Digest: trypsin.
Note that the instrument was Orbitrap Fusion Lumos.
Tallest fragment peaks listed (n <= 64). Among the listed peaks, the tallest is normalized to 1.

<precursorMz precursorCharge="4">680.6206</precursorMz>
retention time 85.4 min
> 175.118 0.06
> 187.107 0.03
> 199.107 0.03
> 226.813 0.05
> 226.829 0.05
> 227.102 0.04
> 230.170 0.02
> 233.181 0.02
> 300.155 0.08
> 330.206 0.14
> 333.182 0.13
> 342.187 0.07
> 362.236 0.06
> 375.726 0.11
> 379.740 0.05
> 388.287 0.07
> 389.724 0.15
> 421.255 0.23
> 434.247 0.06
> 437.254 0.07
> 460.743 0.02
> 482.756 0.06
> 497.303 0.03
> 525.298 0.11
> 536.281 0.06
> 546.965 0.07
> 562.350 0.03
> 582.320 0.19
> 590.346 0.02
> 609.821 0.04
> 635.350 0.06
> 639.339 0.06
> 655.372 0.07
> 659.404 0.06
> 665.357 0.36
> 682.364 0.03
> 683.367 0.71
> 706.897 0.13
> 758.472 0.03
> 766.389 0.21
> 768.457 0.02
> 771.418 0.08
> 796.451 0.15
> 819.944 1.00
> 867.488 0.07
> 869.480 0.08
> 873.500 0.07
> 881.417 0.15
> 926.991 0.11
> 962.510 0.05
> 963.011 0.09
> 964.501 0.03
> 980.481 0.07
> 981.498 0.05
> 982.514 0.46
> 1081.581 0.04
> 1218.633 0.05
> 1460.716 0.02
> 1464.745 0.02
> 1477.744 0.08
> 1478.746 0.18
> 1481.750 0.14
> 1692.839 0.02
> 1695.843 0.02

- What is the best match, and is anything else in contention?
  (tmtpro)-GYGTLADVPEK(tmtpro)VDMVDVFR (confidence 99%)

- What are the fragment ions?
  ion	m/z
y1	175.118
y3	421.255
y4	536.281
y5	635.350
y6	766.389
y7	881.417
y8	980.481
y9²⁺	706.897
y10²⁺	771.418
y11²⁺	819.944
y11³⁺	546.965
y12²⁺	869.480
y13²⁺	926.991
y14²⁺	962.510
b1	362.236
b2	525.298
b3	582.320
b4	683.367
b5	796.451
b6	867.488
b7	982.514
b8	1081.581
b4-H2O	665.357
b7-H2O	964.501
a2	497.303
a4	655.372
a5	768.457
int(PE-CO)	199.107
int(PE)	227.102
int(LAD)	300.155
int(EK(tmtpro))	562.350
int(PEK(tmtpro))	659.404
int(VPEK(tmtpro))	758.472
int(PEK(tmtpro)VD)	873.500
y14²⁺ M+1	963.011

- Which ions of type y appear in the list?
  y1, y3, y4, y5, y6, y7, y8, y9, y10, y11, y12, y13 and y14.

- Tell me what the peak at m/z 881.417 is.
  Identity of m/z 881.417: y7 - the last 7 residues (DMVDVFR), charge 1+.

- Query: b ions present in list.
  b1, b2, b3, b4, b5, b6, b7 and b8.